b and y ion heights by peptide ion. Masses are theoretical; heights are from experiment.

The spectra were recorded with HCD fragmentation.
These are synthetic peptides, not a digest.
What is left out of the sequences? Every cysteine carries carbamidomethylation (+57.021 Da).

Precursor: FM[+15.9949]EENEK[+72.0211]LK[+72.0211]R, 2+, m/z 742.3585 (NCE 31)
- [175.1190,0.44] "y1"
- [295.1111,0.44] "b2"
- [375.2350,0.33] "y2"
- [424.1537,0.19] "b3"
- [466.2640,0.03] "y6 2+"
- [488.3191,0.27] "y3"
- [553.1963,0.03] "b4"
- [667.2392,0.02] "b5"
- [688.4352,0.21] "y4"
- [796.2818,0.05] "b6"
- [817.4778,0.16] "y5"
- [931.5207,0.36] "y6"
- [1060.5634,0.31] "y7"
- [1189.6060,1.00] "y8"
- [1336.6414,0.02] "y9"

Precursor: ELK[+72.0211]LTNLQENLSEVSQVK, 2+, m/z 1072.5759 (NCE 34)
- [147.1128,0.46] "y1"
- [246.1812,0.18] "y2"
- [443.2500,1.00] "b3"
- [461.2718,0.76] "y4"
- [776.4149,0.39] "y7"
- [1003.5419,0.19] "y9"
- [1132.5845,0.43] "y10"
- [1260.6431,0.22] "y11"
- [1373.7271,0.17] "y12"
- [1588.8177,0.29] "y14"

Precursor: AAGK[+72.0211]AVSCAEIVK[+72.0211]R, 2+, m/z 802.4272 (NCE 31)
- [143.0815,0.40] "b2"
- [175.1190,0.77] "y1"
- [200.1030,0.14] "b3"
- [329.1819,1.00] "b7 2+"
- [375.2350,0.50] "y2"
- [400.2191,0.88] "b4"
- [444.7158,0.03] "b9 2+"
- [471.2562,0.59] "b5"
- [474.3035,0.56] "y3"
- [570.3246,0.18] "b6"
- [587.3875,0.35] "y4"
- [602.8214,0.10] "y10 2+"
- [657.3566,0.05] "b7"
- [702.8794,0.08] "y11 2+"
- [716.4301,0.34] "y5"
- [766.9087,0.06] "y13 2+"
- [787.4672,0.50] "y6"
- [817.3873,0.06] "b8"
- [888.4244,0.07] "b9"
- [1017.4670,0.03] "b10"
- [1204.6354,0.03] "y10"
- [1461.7729,0.14] "y12"

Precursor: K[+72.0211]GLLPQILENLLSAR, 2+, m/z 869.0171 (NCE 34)
- [175.1190,0.22] "y1"
- [258.1448,0.45] "b2"
- [333.1881,0.03] "y3"
- [371.2289,0.91] "b3"
- [484.3130,0.05] "b4"
- [559.3562,0.03] "y5"
- [627.3643,0.04] "y11 2+"
- [673.3992,0.08] "y6"
- [709.4243,0.04] "b6"
- [802.4418,0.07] "y7"
- [915.5258,0.16] "y8"
- [1028.6099,0.07] "y9"
- [1253.7212,1.00] "y11"
- [1366.8053,0.09] "y12"

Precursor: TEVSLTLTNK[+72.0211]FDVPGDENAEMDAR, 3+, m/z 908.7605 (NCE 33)
- [175.1190,0.07] "y1"
- [231.0975,0.21] "b2"
- [246.1561,0.43] "y2"
- [330.1660,0.06] "b3"
- [361.1830,0.03] "y3"
- [417.1980,0.02] "b4"
- [492.2235,0.07] "y4"
- [530.2820,0.01] "b5"
- [602.7486,0.34] "y11 2+"
- [621.2661,0.08] "y5"
- [631.3297,0.04] "b6"
- [692.3032,0.08] "y6"
- [744.4138,0.02] "b7"
- [806.3461,0.11] "y7"
- [935.3887,0.12] "y8"
- [959.5044,0.02] "b9"
- [1050.4156,0.07] "y9"
- [1052.5077,0.02] "b19 2+"
- [1107.4371,0.17] "y10"
- [1159.6205,0.06] "b10"
- [1204.4899,1.00] "y11"
- [1303.5583,0.05] "y12"
- [1418.5852,0.06] "y13"
- [1565.6537,0.03] "y14"

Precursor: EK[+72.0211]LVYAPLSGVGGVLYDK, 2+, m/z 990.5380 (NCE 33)
- [147.1128,0.07] "y1"
- [262.1397,0.06] "y2"
- [330.1660,0.72] "b2"
- [425.2031,0.12] "y3"
- [443.2500,0.58] "b3"
- [538.2871,0.15] "y4"
- [542.3184,0.13] "b4"
- [602.8323,0.03] "y12 2+"
- [637.3555,0.04] "y5"
- [638.3508,0.02] "y13 2+"
- [694.3770,0.09] "y6"
- [705.3818,0.04] "b5"
- [751.3985,0.30] "y7"
- [776.4189,0.03] "b6"
- [850.4669,0.06] "y8"
- [907.4883,0.16] "y9"
- [986.5557,0.11] "b8"
- [994.5204,0.22] "y10"
- [1107.6045,0.05] "y11"
- [1130.6093,0.03] "b10"
- [1204.6572,1.00] "y12"
- [1275.6943,0.40] "y13"
- [1438.7577,0.34] "y14"
- [1537.8260,0.13] "y15"
- [1650.9102,0.06] "y16"